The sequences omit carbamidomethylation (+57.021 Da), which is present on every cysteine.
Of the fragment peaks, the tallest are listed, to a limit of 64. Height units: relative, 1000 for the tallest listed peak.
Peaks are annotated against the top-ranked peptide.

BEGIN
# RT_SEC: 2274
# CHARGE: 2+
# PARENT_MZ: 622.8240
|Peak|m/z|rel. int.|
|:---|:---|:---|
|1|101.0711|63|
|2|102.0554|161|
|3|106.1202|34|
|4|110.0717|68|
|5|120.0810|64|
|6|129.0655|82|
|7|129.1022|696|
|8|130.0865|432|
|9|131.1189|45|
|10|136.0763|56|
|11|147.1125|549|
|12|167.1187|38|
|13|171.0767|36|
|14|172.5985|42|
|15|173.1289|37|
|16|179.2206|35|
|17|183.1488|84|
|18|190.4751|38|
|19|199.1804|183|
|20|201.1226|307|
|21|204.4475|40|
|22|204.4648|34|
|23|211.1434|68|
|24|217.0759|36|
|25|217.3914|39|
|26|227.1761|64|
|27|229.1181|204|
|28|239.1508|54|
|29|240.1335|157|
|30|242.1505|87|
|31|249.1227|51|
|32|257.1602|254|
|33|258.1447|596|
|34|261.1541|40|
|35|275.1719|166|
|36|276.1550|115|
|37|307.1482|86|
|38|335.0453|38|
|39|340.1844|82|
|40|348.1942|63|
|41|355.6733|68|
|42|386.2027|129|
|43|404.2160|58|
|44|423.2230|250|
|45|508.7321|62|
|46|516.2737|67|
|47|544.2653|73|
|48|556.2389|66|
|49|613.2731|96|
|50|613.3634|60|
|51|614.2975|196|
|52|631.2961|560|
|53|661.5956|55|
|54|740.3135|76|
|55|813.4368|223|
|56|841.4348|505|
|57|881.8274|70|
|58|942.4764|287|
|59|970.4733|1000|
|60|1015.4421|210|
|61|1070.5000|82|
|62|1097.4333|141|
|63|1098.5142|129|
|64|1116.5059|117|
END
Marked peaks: 970.4733 = b(8), 129.1022 = y(1)-H2O, 258.1447 = y(2)-NH3, 631.2961 = b(5), 147.1125 = y(1), 841.4348 = b(7), 130.0865 = y(1)-NH3, 201.1226 = LS internal, 942.4764 = a(8), 257.1602 = y(2)-H2O, 813.4368 = a(7), 275.1719 = y(2), 102.0554 = immonium E, 386.2027 = y(3)-H2O, 307.1482 = b(5)-H2O 2+, 183.1488 = PI-CO internal, 340.1844 = PIE internal, 544.2653 = b(4), 211.1434 = PI internal, 355.6733 = b(6)-H2O 2+, 516.2737 = a(4), 101.0711 = immonium Q, 404.2160 = y(3), 173.1289 = LS-CO internal
Ranking:
#1 RCNLSPIEQK	firm
Modifications: only the fixed ones; Matched intensity: 66%; Bonds covered: 5 of 9; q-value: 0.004; Precursor neutral mass: 1243.633 Da; Residues the ladder does not order: R1-L4, P6-I7

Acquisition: Sample organism: Drosophila melanogaster. Proteomic analysis of sperm isolated from seminal vesicles of Drosophila melanogaster males to expand the sperm proteome. Sperm came from 7-day-old virgin and mated males, about 300 males pooled per replicate, with two biological replicates per condition planned. Recorded for this sample: strain: w1118; material: sperm from seminal vesicles; time: 7 days old; medium: cornmeal medium. Protease: trypsin. The instrument was Q Exactive.